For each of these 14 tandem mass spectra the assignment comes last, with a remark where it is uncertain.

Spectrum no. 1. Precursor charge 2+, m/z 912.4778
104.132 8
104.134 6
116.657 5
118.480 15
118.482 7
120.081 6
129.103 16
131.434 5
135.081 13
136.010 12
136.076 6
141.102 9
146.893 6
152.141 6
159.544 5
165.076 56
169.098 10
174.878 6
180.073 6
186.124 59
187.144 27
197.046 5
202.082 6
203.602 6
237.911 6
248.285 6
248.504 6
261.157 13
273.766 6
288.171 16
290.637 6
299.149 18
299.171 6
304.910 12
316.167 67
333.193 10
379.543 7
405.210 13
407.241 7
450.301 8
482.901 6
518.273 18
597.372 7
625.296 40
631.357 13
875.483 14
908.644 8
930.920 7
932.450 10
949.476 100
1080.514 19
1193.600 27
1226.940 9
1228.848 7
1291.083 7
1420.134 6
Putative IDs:
#1 FK(+57.02)GQILMPNIGYGSNK (prob. 0.60)
#2 (+57.02)-FKGQILMPNIGYGSNK (prob. 0.15)
Matched peaks, assuming the first:
  120.081 F immonium
  129.103 y1-18
  136.076 Y immonium
  202.082 internal-SN
  261.157 y2
  299.171 internal-GQI
  316.167 b2-17
  333.193 b2
  405.210 y4
  518.273 b4
  625.296 y6
  631.357 b5
  875.483 b7
  932.450 y9-17
  949.476 y9
  1080.514 y10
  1193.600 y11

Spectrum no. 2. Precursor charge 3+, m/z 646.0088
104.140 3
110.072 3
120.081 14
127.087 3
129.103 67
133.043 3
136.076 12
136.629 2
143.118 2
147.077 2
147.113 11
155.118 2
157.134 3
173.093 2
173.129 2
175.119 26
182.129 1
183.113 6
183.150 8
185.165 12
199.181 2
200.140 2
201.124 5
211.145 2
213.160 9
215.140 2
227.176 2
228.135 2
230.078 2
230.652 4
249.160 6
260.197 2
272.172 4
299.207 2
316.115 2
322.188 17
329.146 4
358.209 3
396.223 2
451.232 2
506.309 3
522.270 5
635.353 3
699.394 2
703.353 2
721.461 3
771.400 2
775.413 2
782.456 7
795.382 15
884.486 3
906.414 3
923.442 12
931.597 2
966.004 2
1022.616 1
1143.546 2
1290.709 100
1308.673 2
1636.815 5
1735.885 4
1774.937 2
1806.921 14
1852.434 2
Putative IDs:
#1 KAVNDVSGLKQC(+57.02)LAEFR picked at isotope +1 (prob. 0.99)
Matched peaks:
  120.081 F immonium
  133.043 C(cam) immonium
  175.119 y1
  182.129 b2-18
  183.113 b2-17
  200.140 b2
  299.207 b3
  322.188 y2
  329.146 internal-VND
  396.223 b4-17
  451.232 y3
  522.270 y4
  635.353 y5
  771.400 b8
  795.382 y6
  884.486 b9
  906.414 y7-17
  923.442 y7
  1308.673 y11
  1636.815 y14
  1735.885 y15
  1806.921 y16

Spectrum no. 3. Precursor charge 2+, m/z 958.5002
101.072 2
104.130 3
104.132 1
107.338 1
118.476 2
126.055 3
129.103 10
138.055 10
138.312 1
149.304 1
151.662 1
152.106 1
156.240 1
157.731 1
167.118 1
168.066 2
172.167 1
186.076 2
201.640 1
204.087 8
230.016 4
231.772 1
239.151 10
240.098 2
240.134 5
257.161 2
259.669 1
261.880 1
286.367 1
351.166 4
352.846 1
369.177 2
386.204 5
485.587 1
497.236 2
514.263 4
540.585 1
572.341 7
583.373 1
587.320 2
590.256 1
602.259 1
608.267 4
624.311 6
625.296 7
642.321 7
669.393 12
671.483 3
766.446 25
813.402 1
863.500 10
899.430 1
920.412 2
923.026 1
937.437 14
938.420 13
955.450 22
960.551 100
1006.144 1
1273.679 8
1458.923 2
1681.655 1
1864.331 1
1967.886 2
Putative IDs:
#1 QKEQQPTDPPPPPTNLK picked at isotope +1 (prob. 0.99)
Matched peaks:
  101.072 a1
  129.103 y1-18
  239.151 b2-18
  240.134 b2-17
  257.161 b2
  369.177 b3-17
  386.204 b3
  497.236 b4-17
  514.263 b4
  572.341 y5
  587.320 internal-PPPPPT
  624.311 b5-18
  625.296 b5-17
  642.321 b5
  669.393 y6
  766.446 y7
  863.500 y8
  937.437 b8-18
  938.420 b8-17
  955.450 b8
  960.551 y9
  1273.679 y12

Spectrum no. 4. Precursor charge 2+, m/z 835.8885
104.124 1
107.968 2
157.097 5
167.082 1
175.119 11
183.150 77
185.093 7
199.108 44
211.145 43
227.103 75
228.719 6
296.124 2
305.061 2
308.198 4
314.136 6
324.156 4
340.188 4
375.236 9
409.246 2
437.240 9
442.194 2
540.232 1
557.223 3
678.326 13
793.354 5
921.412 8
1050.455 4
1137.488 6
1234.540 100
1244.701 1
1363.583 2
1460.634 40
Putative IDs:
#1 PLPEPSEQDC(+71.04)ESLR (prob. 0.75)
Matched peaks:
  157.097 internal-PS-28
  167.082 internal-PS-18
  175.119 y1
  183.150 a2
  185.093 internal-PS
  199.108 internal-PE-28
  211.145 b2
  227.103 internal-PE
  296.124 internal-EPS-18
  308.198 b3
  314.136 internal-EPS
  324.156 internal-PEP
  340.188 internal-LPE
  375.236 y3
  409.246 a4
  437.240 b4
  442.194 internal-PSEQ
  540.232 internal-PEPSE
  557.223 internal-PSEQD
  678.326 y5
  793.354 y6
  921.412 y7
  1050.455 y8
  1137.488 y9
  1234.540 y10
  1363.583 y11
  1460.634 y12

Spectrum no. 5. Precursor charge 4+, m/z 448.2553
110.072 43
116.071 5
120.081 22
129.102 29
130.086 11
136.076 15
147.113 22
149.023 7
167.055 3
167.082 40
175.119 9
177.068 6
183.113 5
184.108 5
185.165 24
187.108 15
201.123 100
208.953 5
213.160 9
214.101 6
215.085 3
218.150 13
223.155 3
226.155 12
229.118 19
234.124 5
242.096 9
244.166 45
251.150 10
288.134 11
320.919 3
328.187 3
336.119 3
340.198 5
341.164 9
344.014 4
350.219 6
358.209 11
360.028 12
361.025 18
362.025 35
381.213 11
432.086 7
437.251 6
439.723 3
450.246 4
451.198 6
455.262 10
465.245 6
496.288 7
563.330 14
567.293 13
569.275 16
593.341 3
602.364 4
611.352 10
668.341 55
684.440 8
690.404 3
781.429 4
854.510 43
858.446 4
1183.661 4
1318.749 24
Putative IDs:
#1 QMVIDVLHPGK(+57.02)ATVPK (prob. 0.35)
Matched peaks:
  110.072 H immonium
  129.102 y1-18
  130.086 y1-17
  147.113 y1
  226.155 y2-18
  242.096 b2-18
  244.166 y2
  328.187 internal-VID
  340.198 internal-PGK(+57.02)
  341.164 b3-18
  350.219 internal-VLH
  358.209 internal-K(+57.02)AT
  465.245 internal-DVLH
  496.288 y9^2
  569.275 b5-18
  602.364 y11^2
  611.352 internal-PGK(+57.02)ATV
  668.341 b6-18
  781.429 b7-18
  854.510 y8
  1318.749 y12

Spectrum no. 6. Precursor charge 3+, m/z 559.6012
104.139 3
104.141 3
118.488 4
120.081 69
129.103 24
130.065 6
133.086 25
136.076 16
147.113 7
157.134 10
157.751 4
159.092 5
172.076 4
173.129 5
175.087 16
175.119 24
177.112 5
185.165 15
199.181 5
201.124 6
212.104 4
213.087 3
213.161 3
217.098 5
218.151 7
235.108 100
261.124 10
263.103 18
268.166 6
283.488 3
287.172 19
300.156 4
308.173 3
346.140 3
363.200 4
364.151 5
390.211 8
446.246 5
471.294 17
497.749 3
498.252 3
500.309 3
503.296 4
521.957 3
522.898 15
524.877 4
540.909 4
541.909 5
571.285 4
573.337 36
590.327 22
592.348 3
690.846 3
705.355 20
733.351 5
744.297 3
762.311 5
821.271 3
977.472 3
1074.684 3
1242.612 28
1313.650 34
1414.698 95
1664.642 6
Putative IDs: unassigned

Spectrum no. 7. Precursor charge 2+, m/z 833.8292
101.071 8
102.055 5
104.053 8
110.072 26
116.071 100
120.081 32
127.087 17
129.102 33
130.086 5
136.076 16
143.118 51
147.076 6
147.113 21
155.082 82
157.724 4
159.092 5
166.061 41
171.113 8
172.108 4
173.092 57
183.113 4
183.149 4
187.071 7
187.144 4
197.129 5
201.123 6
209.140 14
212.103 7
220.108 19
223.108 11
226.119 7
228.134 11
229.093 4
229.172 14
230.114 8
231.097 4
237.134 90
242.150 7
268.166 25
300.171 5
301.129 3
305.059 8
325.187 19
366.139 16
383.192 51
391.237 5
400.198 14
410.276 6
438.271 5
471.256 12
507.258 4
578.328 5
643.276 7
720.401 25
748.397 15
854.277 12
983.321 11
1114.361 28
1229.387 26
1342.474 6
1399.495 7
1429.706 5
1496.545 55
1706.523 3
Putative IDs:
#1 GIPGLDMEDDEEGGGGP plus a sodium ion in place of a proton (+21.982 Da), site not determined (prob. 0.90)
Matched peaks:
  102.055 E immonium
  104.053 M immonium
  116.071 y1
  143.118 a2
  155.082 y2-18
  171.113 b2
  173.092 y2
  212.103 y3-18
  229.093 internal-GGGG
  230.114 y3
  268.166 b3
  325.187 b4
  383.192 internal-PGLD
  410.276 a5
  438.271 b5
  643.276 internal-PGLDME
  854.277 y9
  983.321 y10
  1114.361 y11
  1229.387 y12
  1342.474 y13
  1399.495 y14
  1496.545 y15

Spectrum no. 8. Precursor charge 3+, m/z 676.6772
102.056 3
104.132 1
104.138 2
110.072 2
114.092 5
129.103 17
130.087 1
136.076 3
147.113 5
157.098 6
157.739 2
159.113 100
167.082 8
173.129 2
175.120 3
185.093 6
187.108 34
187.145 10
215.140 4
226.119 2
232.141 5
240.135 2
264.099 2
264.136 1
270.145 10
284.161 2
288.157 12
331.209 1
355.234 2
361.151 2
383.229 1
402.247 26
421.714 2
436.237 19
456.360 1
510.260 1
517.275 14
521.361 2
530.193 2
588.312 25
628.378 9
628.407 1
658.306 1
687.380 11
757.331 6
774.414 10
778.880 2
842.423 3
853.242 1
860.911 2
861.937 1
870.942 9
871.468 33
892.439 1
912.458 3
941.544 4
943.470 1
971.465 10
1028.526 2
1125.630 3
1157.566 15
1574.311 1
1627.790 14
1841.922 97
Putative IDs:
#1 SVTLARPC(+57.02)E(+14.02)EPSVADAVGR (prob. 0.80)
#2 SVTLAR(+14.02)PC(+57.02)EEPSVADAVGR (prob. 0.05)
Matched peaks, assuming the first:
  102.056 E immonium
  129.103 internal-VG-28
  157.098 internal-VG
  159.113 a2
  167.082 internal-PS-18
  175.120 y1
  185.093 internal-PS
  187.108 b2
  187.145 internal-TL-28
  215.140 internal-TL
  232.141 y2
  270.145 b3-18
  284.161 internal-PSV
  288.157 b3
  331.209 y3
  383.229 b4-18
  402.247 y4
  436.237 y9^2
  517.275 y5
  530.193 internal-PC(+57.02)E(+14.02)E
  588.312 y6
  628.378 b6
  687.380 y7
  774.414 y8
  778.880 y14^2
  861.937 y16-18^2
  870.942 y16^2
  871.468 y9
  912.458 y17-18^2
  1028.526 b9
  1157.566 b10
  1627.790 y15
  1841.922 y17

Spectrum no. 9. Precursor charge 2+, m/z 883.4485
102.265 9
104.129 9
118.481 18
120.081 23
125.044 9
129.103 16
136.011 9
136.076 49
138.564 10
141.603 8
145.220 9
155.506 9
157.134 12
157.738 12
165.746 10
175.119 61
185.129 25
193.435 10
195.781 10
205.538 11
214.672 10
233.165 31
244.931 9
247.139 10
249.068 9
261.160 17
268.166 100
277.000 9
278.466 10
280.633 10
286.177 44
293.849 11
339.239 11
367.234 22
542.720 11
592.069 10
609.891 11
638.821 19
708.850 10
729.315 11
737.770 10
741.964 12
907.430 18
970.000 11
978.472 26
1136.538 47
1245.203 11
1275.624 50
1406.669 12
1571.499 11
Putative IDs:
#1 IFVGNVSAAC(+57.02)TSQE(+14.02)LR (prob. 0.35)
Matched peaks:
  120.081 F immonium
  175.119 y1
  233.165 a2
  261.160 b2
  907.430 y7
  978.472 y8
  1136.538 y10
  1406.669 y13

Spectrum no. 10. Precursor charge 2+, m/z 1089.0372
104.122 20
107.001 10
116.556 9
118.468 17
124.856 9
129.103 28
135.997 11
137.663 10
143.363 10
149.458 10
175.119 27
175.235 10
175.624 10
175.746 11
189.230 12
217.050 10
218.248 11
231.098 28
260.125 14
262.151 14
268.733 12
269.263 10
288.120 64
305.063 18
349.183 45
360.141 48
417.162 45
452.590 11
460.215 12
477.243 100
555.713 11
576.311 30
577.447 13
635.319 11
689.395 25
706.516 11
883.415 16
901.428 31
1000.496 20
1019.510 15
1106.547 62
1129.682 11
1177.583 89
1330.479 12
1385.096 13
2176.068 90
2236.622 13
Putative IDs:
#1 TE(+57.02)ELNKEVASNSELVQSSR (prob. 0.25)
#2 TEELNK(+57.02)EVASNSELVQSSR (prob. 0.20)
#3 TEE(+57.02)LNKEVASNSELVQSSR (prob. 0.10)
#4 (+57.02)-TEELNKEVASNSELVQSSR (prob. 0.10)
Matched peaks, assuming the first:
  175.119 y1
  260.125 a2
  262.151 y2
  288.120 b2
  349.183 y3
  417.162 b3
  460.215 y4-17
  477.243 y4
  576.311 y5
  689.395 y6
  883.415 b7-18
  901.428 b7
  1000.496 b8
  1019.510 y9
  1106.547 y10
  1177.583 y11

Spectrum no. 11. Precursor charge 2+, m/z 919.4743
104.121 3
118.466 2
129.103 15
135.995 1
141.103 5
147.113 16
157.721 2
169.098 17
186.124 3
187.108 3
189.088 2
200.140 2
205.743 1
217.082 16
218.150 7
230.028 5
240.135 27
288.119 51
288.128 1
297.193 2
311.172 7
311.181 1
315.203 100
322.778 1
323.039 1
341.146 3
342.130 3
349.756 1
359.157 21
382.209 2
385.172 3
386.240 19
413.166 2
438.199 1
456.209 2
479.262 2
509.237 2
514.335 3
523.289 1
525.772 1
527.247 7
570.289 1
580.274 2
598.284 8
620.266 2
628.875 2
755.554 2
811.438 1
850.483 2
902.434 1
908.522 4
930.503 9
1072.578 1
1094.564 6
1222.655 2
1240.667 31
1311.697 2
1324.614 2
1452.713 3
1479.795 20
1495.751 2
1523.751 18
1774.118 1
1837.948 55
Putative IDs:
#1 SEAAPAAPAAAPPAEKAPAK + a sodium ion in place of a proton (+21.982 Da) (site open) (prob. 0.90)
Matched peaks:
  129.103 y1-18
  141.103 internal-AP-28
  147.113 y1
  169.098 internal-AP
  189.088 a2
  200.140 y2-18
  217.082 b2
  218.150 y2
  240.135 internal-AAP
  288.119 b3
  297.193 y3-18
  311.172 internal-AAPA
  315.203 y3
  341.146 b4-18
  359.157 b4
  386.240 y4
  438.199 b5-18
  456.209 b5
  479.262 internal-PAAPAA
  509.237 b6-18
  514.335 y5
  527.247 b6
  570.289 a7
  580.274 b7-18
  598.284 b7
  811.438 y18^2
  930.503 y9
  1072.578 y11
  1222.655 y13-18
  1240.667 y13
  1311.697 y14
  1324.614 b15
  1452.713 b16
  1479.795 y16
  1495.751 a17
  1523.751 b17
  1837.948 precursor

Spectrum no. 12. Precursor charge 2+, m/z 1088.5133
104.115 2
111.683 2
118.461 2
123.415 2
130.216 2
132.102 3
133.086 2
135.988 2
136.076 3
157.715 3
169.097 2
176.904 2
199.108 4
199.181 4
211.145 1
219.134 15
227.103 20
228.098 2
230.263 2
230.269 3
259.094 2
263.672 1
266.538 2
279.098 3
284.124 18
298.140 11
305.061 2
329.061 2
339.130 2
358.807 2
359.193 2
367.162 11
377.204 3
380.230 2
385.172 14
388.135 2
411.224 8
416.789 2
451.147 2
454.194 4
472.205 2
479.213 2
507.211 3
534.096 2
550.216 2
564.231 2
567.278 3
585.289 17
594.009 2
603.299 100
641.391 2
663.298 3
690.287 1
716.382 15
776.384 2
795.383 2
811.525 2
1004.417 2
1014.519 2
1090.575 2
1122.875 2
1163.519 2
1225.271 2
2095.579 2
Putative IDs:
#1 LIDDYGVEEEPAELPEGTSL (prob. 0.90)
Matched peaks:
  132.102 y1
  136.076 Y immonium
  169.097 internal-PA
  199.108 internal-EP-28
  199.181 a2
  211.145 internal-LP
  219.134 y2
  227.103 internal-EP
  259.094 internal-EE
  279.098 internal-DY
  284.124 internal-PEG
  298.140 internal-EPA
  359.193 y4-18
  377.204 y4
  385.172 internal-PEGT
  388.135 internal-EEE
  411.224 internal-PAEL
  451.147 internal-DDYG
  472.205 internal-PEGTS
  507.211 internal-IDDY
  585.289 y6-18
  603.299 y6
  716.382 y7
  776.384 b7
  1163.519 b10

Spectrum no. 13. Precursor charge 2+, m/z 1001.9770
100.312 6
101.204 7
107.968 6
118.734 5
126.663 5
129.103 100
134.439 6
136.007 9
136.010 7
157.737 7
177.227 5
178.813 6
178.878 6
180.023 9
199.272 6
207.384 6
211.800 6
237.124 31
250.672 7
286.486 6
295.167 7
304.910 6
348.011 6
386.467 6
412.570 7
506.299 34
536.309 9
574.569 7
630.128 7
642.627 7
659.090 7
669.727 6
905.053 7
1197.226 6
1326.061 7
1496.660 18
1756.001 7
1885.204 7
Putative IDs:
#1 TYKIESWENAEDFLEK picked at isotope +1 (prob. 0.60)
Matched peaks:
  129.103 y1-18
  237.124 a2
  506.299 b4
  536.309 y4
  1496.660 y12

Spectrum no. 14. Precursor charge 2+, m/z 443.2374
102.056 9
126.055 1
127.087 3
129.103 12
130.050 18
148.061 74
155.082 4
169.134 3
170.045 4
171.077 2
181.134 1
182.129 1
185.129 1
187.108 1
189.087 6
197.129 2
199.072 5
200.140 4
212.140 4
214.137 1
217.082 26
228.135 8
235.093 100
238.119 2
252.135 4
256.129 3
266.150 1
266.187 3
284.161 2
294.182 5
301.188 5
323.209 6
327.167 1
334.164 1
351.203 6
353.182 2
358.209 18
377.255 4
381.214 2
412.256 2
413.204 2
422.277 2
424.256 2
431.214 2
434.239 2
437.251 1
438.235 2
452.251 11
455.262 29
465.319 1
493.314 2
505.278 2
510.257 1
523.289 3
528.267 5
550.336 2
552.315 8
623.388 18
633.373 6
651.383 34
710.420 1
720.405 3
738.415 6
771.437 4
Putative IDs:
#1 KATGPPVSE (prob. 0.99)
Matched peaks:
  102.056 E immonium
  127.087 internal-GP-28
  130.050 y1-18
  148.061 y1
  155.082 internal-GP
  169.134 internal-PV-28
  182.129 b2-18
  187.108 internal-VS
  197.129 internal-PV
  200.140 b2
  217.082 y2-18
  228.135 b5^2
  235.093 y2
  238.119 internal-TGP-18
  252.135 internal-GPP
  256.129 internal-TGP
  284.161 b3-17
  294.182 internal-PPV
  301.188 b3
  327.167 internal-ATGP
  334.164 y3
  351.203 internal-GPPV
  353.182 internal-TGPP
  358.209 b4
  381.214 internal-PPVS
  413.204 y4-18
  431.214 y4
  437.251 b5-18
  438.235 b5-17
  455.262 b5
  510.257 y5-18
  528.267 y5
  552.315 b6
  623.388 a7
  633.373 b7-18
  651.383 b7
  710.420 a8
  720.405 b8-18
  738.415 b8

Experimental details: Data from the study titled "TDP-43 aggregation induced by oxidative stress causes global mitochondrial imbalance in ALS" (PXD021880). Species: Mus musculus. The protease used was trypsin. The experiment used Q Exactive HF as its mass spectrometer. Where isotope peaks gave a fragment's charge, it was converted to its singly charged m/z.